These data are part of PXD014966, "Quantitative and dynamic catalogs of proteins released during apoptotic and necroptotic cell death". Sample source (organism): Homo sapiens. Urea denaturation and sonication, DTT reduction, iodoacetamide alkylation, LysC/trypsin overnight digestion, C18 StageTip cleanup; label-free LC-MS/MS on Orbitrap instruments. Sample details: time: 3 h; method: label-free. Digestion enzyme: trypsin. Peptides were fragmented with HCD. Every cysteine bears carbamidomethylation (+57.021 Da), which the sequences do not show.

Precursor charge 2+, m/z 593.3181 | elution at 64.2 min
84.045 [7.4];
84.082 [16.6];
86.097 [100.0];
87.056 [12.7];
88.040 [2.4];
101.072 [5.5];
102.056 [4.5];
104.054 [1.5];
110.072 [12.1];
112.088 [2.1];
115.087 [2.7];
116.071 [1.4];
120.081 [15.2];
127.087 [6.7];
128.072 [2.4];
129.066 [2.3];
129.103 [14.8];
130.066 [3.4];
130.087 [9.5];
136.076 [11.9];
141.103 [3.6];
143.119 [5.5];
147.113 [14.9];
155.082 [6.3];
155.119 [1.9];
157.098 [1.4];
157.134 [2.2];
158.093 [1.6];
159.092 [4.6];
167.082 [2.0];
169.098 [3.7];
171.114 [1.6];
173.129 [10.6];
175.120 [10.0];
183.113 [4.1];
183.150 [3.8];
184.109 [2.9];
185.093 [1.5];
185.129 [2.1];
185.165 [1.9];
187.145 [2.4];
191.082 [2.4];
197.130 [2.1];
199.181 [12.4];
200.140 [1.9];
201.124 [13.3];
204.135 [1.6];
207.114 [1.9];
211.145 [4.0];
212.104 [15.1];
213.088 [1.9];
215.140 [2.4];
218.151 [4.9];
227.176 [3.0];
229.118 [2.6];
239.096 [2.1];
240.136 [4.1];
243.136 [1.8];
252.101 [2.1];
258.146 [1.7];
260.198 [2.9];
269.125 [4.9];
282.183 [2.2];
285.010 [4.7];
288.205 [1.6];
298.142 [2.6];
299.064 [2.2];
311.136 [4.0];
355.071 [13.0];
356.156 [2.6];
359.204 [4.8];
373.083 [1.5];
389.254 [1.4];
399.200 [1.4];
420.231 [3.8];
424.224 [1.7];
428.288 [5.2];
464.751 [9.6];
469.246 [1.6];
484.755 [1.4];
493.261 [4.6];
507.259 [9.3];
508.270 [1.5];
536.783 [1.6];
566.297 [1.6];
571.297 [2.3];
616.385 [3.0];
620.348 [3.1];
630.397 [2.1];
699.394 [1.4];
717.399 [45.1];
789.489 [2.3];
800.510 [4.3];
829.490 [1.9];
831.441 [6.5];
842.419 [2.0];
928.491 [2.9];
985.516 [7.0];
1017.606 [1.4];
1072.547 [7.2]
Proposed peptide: ISGPNPLSCLK
Match confidence: very strong
Not ruled out: none
Molecular formula: C51H88N14O16S
Monoisotopic mass: 1184.6223 Da
Precursor mass error: -0.6 ppm
Bond coverage: 10 of 10
Protein match: rRNA-processing protein UTP23 homolog (UTP23, Q9BRU9)
Protein positions: 199-209
Protein's organism: Homo sapiens
Order not fixed by the main ion series: none
Peak labels: 84.082: imm. K-17, 86.097: imm. L/I, 87.056: imm. N, 127.087: int GP-28, 129.103: y1-18, 130.087: y1-17, 147.113: y1, 155.082: int GP, 173.129: a2, 183.113: b2-18, 183.150: int PL-28, 184.109: int PN-28, 201.124: b2, 211.145: int PL, 212.104: int PN, 240.136: b3-18, 258.146: b3, 260.198: y2, 269.125: int GPN, 356.156: int SGPN, 359.204: y6(2+), 420.231: y3, 464.751: y8(2+), 469.246: b5, 484.755: y9-17(2+), 493.261: y9(2+), 507.259: y4, 536.783: y10(2+), 566.297: b6, 571.297: int PLSCL, 620.348: y5, 699.394: y6-18, 717.399: y6, 831.441: y7, 928.491: y8, 985.516: y9, 1072.547: y10